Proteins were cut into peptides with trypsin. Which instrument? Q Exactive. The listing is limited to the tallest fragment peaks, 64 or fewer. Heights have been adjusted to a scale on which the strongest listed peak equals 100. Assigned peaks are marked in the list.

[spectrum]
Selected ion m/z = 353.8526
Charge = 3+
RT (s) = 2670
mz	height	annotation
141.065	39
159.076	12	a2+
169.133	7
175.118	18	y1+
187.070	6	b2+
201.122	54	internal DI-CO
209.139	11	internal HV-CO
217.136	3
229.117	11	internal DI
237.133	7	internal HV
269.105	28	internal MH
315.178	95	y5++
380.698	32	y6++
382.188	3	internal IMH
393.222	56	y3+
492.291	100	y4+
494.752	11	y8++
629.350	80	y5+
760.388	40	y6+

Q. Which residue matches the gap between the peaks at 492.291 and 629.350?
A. They sit 137.059 apart, and that matches histidine (H) (residue mass 137.059).

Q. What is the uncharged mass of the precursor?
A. Neutral mass = 3 × (m/z − 1.00728) = 1058.536 Da.

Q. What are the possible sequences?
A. ADIMHVFAR
Estimated probability: 99%

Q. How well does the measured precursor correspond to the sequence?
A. m/z calculated: 353.8517. Resulting error: +2.7 ppm.

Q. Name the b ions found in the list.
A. b2.